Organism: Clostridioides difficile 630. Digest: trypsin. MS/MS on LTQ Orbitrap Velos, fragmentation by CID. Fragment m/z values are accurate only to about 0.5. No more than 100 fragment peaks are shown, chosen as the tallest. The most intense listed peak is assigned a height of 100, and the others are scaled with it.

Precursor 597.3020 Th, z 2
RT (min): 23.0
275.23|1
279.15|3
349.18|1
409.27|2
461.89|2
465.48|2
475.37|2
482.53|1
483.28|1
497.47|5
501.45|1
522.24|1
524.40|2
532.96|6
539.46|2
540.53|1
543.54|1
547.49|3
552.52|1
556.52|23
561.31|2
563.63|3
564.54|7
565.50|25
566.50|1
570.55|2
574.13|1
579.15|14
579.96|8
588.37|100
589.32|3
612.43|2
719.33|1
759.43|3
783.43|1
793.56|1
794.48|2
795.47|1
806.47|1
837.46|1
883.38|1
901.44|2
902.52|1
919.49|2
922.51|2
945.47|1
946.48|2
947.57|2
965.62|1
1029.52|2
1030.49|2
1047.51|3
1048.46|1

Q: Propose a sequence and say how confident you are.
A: EAAYM[Oxidation]HSIKK, almost certain

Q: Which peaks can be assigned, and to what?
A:
475.37: y4
612.43: y5
759.43: y6
497.47: y8 2+
532.96: y9 2+
919.49: b8
1047.51: b9
901.44: b8-H2O
1029.52: b9-H2O
588.37: precursor-H2O 2+
902.52: b8-H2O M+1
1048.46: b9 M+1